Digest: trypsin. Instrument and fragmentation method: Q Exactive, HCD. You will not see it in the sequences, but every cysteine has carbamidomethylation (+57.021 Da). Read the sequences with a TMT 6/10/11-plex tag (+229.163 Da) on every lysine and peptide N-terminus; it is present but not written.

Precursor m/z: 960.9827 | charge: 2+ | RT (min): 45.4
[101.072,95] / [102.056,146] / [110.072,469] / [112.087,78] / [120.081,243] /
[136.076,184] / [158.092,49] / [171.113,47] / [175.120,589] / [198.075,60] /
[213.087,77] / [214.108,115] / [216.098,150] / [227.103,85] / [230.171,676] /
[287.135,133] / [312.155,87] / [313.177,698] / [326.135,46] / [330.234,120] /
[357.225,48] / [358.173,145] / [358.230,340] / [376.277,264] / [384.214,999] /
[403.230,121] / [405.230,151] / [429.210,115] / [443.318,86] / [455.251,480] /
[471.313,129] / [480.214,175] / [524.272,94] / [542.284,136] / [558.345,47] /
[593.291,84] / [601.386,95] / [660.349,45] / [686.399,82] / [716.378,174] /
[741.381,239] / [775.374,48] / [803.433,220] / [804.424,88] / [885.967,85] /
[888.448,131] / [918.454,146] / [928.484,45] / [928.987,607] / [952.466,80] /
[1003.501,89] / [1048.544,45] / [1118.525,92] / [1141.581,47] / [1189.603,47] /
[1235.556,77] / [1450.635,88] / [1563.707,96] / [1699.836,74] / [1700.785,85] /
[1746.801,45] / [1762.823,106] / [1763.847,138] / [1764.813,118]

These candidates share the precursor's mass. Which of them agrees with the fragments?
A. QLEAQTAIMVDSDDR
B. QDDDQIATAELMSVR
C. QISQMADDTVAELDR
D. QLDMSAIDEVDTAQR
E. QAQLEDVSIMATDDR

Option C.

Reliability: very strong, 99%
Assignments: 101.072 = imm Q | 102.056 = imm E | 112.087 = imm R-NH3 | 158.092 = y1-NH3 | 175.120 = y1 | 230.171 = whole tag | 330.234 = a1 | 358.230 = b1 | 403.230 = y3 | 443.318 = a2 | 471.313 = b2 | 558.345 = b3 | 686.399 = b4 | 803.433 = y7 | 918.454 = y8 | 952.466 = parent-NH3++ | 1003.501 = b7 | 1118.525 = b8 | 1235.556 = y11 | 1450.635 = y13 | 1563.707 = y14